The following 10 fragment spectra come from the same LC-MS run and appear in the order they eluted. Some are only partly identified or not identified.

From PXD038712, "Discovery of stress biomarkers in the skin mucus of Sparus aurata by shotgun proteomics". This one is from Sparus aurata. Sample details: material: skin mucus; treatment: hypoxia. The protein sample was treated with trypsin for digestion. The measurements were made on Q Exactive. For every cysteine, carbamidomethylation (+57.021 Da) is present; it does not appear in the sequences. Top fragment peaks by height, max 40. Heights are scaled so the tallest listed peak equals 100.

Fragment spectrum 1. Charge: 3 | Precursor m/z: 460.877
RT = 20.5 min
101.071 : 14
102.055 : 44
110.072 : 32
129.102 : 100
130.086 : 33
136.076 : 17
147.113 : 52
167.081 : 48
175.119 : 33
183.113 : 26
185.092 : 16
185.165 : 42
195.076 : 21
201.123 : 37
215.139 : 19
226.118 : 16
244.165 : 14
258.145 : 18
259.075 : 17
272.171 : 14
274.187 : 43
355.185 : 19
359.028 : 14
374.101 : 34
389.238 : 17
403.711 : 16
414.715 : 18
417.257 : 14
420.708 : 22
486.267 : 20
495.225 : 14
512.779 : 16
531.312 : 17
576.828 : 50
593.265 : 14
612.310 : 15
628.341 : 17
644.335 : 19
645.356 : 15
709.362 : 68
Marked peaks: 147.113: y1 +K | 129.102: y1-H2O | 130.086: y1-NH3 | 495.225: y8-H2O++ | 102.055: a1
Top hit: EMLEEEEESKK (low)
Precursor neutral mass: 1379.609 Da

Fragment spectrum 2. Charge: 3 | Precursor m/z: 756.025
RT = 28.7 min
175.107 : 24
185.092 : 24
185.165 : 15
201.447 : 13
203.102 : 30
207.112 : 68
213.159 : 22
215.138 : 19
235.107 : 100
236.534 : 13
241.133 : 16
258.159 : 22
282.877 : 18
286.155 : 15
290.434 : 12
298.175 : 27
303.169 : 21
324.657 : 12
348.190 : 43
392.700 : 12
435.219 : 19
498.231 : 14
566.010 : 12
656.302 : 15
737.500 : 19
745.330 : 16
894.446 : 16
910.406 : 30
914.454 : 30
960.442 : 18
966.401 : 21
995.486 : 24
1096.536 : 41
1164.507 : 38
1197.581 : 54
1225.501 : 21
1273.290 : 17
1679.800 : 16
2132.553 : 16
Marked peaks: 435.219: y4 | 966.401: y9 | 1164.507: y11 +PT | 745.330: y14++ +HTS | 910.406: y18++ | 235.107: b2 +YA | 348.190: b3 +L | 207.112: a2
Top hit: YALVATGTHTSPTSSDQNSSNK (fairly high)
Molecular formula: C93H148N28O38; Monoisotopic mass: 2265.0509 Da; Precursor neutral mass: 2265.053 Da

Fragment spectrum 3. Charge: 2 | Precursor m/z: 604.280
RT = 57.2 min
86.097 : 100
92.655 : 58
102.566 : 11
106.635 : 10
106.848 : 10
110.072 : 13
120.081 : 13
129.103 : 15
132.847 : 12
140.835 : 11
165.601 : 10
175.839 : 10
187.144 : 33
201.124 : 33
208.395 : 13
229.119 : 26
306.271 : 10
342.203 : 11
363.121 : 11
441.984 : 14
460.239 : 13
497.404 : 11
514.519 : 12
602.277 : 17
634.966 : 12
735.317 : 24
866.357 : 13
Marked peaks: 735.317: y7 | 866.357: y8 +M | 229.119: b2 +LD | 342.203: b3 +L | 129.103: y1-H2O | 602.277: y6-H2O | 201.124: a2 | 86.097: imm. L/I
Top hit: LDLMDEGTDAK (fairly high)
Molecular formula: C49H82N12O21S; Monoisotopic mass: 1206.5438 Da; Precursor neutral mass: 1206.545 Da

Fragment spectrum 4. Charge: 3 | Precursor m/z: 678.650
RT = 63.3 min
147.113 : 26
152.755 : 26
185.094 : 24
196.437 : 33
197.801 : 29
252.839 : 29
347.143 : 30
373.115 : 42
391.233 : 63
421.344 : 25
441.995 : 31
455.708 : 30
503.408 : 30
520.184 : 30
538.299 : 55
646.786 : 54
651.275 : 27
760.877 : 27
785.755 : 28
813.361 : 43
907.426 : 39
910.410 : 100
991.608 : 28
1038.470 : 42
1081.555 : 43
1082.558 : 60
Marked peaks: 147.113: y1 +K | 391.233: y3 +PF | 538.299: y4 +F | 813.361: y6 +CD | 910.410: y7 +P | 455.708: y7++ | 1038.470: y9 +GA | 646.786: y12-H2O++ | 907.426: b9-H2O | 373.115: internal PCD | 520.184: internal PCDF
Top hit: IVHTTDGNSAGAPCDFPFK (fairly high)
Molecular formula: C89H132N24O29S; Monoisotopic mass: 2032.9313 Da; Precursor neutral mass: 2032.928 Da

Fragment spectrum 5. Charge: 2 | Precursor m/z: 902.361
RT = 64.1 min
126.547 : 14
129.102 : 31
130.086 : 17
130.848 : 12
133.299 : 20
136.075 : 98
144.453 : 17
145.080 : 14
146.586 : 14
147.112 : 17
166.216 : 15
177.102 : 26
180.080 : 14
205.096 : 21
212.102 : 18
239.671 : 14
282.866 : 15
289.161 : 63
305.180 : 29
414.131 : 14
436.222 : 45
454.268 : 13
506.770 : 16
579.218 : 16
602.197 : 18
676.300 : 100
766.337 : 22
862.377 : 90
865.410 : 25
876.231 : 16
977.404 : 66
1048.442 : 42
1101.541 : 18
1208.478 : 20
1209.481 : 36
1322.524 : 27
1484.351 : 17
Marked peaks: 289.161: y2 +NR | 676.300: y6 | 862.377: y7 +W | 977.404: y8 +D | 1048.442: y9 +A | 1208.478: y10 +C | 1322.524: y11 +N | 205.096: b2 +GF | 579.218: b5-NH3 | 177.102: a2 | 136.075: imm. Y
Top hit: GFYNNCADWGSQDNR (high)
Molecular formula: C75H102N24O27S; Monoisotopic mass: 1802.7067 Da; Precursor neutral mass: 1802.707 Da
Probably mixed in: GGVASGFQHVVTNDMSAK, 2+, precursor 902.94. Ions: 147.112: y1 | 305.180: y3 | 436.222: y4 | 766.337: y7 | 865.410: y8 | 1101.541: y10

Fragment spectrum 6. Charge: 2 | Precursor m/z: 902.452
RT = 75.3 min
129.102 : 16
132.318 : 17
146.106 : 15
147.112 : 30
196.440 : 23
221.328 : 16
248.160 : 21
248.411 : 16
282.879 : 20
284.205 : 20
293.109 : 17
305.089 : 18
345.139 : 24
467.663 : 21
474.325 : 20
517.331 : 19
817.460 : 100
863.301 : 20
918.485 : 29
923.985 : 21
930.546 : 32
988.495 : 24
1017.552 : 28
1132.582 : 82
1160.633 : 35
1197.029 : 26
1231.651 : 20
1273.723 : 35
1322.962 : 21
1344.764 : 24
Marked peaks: 147.112: y1 +K | 248.160: y2 +T | 474.325: y4 +IL | 918.485: y9 | 1017.552: y10 +V | 1132.582: y11 +D | 1231.651: y12 +V | 129.102: y1-H2O
Top hit: LSEENVDVSAGNDILTK (fairly high)
Molecular formula: C75H126N20O31; Monoisotopic mass: 1802.8898 Da; Precursor neutral mass: 1802.889 Da

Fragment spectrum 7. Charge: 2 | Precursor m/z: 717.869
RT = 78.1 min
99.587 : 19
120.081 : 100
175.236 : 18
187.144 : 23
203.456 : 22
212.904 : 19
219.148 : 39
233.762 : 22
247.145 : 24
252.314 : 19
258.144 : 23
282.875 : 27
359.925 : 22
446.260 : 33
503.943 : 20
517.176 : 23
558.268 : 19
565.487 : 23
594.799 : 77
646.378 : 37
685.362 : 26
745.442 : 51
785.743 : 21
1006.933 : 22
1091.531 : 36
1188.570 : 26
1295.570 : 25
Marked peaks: 446.260: y4 | 646.378: y6 +TV | 745.442: y7 +V | 1091.531: y10 +GCE | 1188.570: y11 +P | 594.799: y11++ | 247.145: b2 +VF | 258.144: y2-H2O | 219.148: a2 | 120.081: imm. F
Top hit: VFPGCEVTVGIEK (fairly high)
Molecular formula: C64H103N15O20S; Monoisotopic mass: 1433.7225 Da; Precursor neutral mass: 1433.723 Da

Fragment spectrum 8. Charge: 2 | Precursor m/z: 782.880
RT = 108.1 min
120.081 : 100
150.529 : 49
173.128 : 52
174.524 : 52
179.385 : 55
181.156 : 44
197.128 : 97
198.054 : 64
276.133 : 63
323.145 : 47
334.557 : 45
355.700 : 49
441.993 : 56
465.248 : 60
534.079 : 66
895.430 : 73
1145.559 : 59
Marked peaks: 465.248: y5 | 895.430: y9 | 197.128: b2 +VP | 120.081: imm. F
Top hit: VPAECLLGEMGGGFK (low)
Precursor neutral mass: 1563.745 Da

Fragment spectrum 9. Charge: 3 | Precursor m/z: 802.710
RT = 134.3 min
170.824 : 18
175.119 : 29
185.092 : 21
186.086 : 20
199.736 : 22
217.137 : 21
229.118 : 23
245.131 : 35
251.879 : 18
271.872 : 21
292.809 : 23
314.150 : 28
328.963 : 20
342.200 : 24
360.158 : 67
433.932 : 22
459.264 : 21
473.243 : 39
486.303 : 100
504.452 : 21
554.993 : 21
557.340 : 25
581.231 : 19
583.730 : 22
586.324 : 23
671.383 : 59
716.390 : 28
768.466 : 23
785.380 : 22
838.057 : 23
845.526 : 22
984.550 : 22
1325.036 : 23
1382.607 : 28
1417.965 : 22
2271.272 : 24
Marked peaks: 175.119: y1 +R | 486.303: y4 +PTI | 557.340: y5 +A | 671.383: y6 +N | 245.131: b2 +ML | 360.158: b3 +D | 473.243: b4 +L | 586.324: b5 +L | 217.137: a2 | 342.200: internal LDL
Top hit: MLDLLPSFSEDEDNENAPTIR (fairly high)
Molecular formula: C102H160N26O39S; Monoisotopic mass: 2405.1057 Da; Precursor neutral mass: 2405.108 Da

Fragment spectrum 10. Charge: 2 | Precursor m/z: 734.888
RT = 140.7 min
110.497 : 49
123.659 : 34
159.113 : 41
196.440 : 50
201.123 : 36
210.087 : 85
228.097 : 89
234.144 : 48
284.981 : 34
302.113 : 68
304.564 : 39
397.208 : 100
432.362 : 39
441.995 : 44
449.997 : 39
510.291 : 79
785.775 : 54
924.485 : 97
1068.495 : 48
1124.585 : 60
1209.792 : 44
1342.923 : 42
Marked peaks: 234.144: y2 +SK | 397.208: y3 +Y | 510.291: y4 +L | 924.485: y7 +WDL | 1124.585: y9 +SL | 228.097: b3-H2O
Top hit: GTSVSLWDLLYSK (fairly high)
Molecular formula: C68H105N15O21; Monoisotopic mass: 1467.7609 Da; Precursor neutral mass: 1467.761 Da